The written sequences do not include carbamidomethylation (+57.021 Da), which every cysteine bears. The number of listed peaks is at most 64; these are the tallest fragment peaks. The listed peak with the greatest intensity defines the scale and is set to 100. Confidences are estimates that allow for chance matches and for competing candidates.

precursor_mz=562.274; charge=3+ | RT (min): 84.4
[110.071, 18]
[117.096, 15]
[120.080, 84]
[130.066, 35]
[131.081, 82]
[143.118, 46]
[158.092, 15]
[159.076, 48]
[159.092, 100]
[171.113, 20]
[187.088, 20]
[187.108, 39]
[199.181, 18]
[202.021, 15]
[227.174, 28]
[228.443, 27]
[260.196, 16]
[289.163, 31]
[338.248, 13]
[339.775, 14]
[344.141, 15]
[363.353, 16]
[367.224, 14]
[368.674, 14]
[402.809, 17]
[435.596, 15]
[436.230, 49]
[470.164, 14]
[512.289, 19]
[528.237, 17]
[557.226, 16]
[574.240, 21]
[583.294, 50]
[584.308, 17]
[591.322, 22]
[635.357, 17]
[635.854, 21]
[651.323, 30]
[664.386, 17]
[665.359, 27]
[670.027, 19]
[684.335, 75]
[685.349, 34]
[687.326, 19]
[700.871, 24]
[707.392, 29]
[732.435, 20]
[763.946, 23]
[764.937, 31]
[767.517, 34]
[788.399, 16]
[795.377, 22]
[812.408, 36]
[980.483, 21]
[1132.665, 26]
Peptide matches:
1. TTQNEIWQTFFGGR (prob. 99%)
Chemical formula: C76H109N21O23
Theoretical neutral mass: 1683.8005 Da
Explained intensity: 35%
Backbone bonds with an ion: 7 of 13
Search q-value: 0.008
Neutral mass: 1683.800 Da
Explained peaks: y3 (289.163); y4 (436.230); y5 (583.294); y6 (684.335); y7 (812.408); b5 (574.240); b6 (687.326); y1-NH3 (158.092); y7-NH3 (795.377); y8-H2O (980.483); b5-NH3 (557.226); immonium F (120.080); immonium W (159.092)

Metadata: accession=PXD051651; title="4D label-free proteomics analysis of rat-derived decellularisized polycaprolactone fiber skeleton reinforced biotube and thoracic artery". Species of origin: Rattus norvegicus. Recorded for this sample: material: decellularized polycaprolactone fiber reinforced biotube. The digest was prepared with trypsin. Acquired on Orbitrap Fusion with HCD.